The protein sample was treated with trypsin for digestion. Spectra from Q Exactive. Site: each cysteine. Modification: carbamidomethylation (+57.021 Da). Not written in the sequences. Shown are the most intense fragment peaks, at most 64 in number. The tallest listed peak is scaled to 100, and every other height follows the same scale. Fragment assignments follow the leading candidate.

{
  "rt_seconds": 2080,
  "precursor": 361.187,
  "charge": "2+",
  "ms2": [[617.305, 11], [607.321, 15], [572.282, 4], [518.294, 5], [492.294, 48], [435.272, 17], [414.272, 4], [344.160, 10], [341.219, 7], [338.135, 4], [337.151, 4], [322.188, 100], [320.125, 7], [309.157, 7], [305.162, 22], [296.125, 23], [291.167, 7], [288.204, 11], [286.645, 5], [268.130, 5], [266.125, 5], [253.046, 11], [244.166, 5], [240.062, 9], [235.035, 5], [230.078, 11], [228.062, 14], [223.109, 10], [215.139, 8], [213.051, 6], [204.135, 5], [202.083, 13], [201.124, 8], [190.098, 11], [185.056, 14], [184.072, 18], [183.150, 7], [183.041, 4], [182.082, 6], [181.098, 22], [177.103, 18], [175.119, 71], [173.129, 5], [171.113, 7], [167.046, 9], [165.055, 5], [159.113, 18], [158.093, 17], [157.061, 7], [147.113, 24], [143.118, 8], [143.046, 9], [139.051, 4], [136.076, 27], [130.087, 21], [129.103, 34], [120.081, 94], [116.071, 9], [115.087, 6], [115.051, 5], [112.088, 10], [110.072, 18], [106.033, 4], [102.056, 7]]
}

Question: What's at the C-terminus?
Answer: R = arginine.

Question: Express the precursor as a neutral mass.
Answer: Multiplying (m/z − 1.00728) by 2 gives a neutral mass of 720.359 Da.

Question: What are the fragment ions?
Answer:
ion	m/z
y1 +R	175.12
y2 +F	322.19
y3 +L	435.27
y4 +G	492.29
y5 +D	607.32
b2 +GG	115.05
b3 +D	230.08
y1-NH3	158.09
y2-NH3	305.16
a3	202.08
int(GL-CO)	143.12
int(GL)	171.11
imm R-NH3	112.09
imm F	120.08

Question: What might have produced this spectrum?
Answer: GGDGLFR
Est. probability: 95%
Other contenders: none in contention

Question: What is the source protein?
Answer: Probable serine carboxypeptidase CPVL (CPVL, F6R5V4), residues 100 to 106.

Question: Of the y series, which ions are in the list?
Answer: y1, y2, y3, y4 and y5.

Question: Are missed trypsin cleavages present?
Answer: Missed sites: 0.